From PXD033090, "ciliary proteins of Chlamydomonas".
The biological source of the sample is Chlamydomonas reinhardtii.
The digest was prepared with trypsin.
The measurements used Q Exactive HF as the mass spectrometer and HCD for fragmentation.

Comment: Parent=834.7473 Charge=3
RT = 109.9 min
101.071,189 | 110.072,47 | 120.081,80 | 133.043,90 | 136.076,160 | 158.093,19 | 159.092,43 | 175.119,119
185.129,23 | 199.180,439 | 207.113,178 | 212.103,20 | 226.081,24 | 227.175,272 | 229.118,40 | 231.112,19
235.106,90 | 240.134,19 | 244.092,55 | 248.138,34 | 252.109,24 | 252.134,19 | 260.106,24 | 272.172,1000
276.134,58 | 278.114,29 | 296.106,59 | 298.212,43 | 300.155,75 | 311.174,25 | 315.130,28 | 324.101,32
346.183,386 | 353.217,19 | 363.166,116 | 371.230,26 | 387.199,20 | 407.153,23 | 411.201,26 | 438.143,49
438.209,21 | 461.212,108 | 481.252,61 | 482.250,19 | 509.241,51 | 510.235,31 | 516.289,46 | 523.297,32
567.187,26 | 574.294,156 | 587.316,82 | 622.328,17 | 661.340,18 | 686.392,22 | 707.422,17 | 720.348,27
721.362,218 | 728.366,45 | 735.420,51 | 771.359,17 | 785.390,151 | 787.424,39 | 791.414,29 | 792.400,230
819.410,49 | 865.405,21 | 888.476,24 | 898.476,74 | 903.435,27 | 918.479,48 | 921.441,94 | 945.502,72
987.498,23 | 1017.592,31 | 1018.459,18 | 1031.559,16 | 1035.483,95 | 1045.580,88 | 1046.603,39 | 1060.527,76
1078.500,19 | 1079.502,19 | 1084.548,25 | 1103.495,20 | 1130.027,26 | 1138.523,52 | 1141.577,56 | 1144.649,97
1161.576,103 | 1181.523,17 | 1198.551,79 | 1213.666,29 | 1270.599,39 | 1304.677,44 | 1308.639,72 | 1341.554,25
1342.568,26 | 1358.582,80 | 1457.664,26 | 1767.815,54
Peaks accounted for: imm H 110.07 | imm F 120.08 | imm C(cam) 133.04 | imm Y 136.08 | y1-17 158.09 | y1 175.12 | int(LA) 185.13 | a2 199.18 | int(PN) 212.10 | int(NE-18) 226.08 | b2 227.18 | y4^2 231.11 | int(NE) 244.09 | int(NH) 252.11 | int(VC(cam)) 260.11 | int(YN) 278.11 | int(C(cam)Y-28) 296.11 | b3 298.21 | int(NEA) 315.13 | int(C(cam)Y) 324.10 | y3 346.18 | int(LASV) 371.23 | int(YNE) 407.15 | int(C(cam)YN) 438.14 | int(SVNH) 438.21 | y4 461.21 | y9-18^2 509.24 | b10^2 523.30 | int(C(cam)YNE) 567.19 | y5 574.29 | a7 707.42 | y6 721.36 | b7 735.42 | y7 792.40 | y8-18 903.44 | y8 921.44 | y9-17 1018.46 | y9 1035.48 | b10 1045.58 | y20-17^2 1130.03 | y20^2 1138.52 | b11 1144.65 | y10-17 1181.52 | y10 1198.55 | b12 1304.68 | y11-17 1341.55 | y11-17 M+1 1342.57 | y11 1358.58 | y15 1767.82
Best match: LLASVNHPNVVC(cam)YNEAFLDGNR, confident
Mods: carbamidomethylation on C12
Theoretical neutral mass: 2501.2121 Da
Intensity explained: 53%
Bond coverage: 14 of 21
Protein match: non-specific serine/threonine protein kinase (CHLRE_12g560350v5, A0A2K3D5H6)
Species: Chlamydomonas reinhardtii
Probable co-eluting peptide: LDAVEGWLGPDGAAAAR (2+), giving b2 229.12 | b3 300.16 | y6 516.29 | y8 728.37 | y9 785.39 | y10 898.48 | y11 1084.55 | y12 1141.58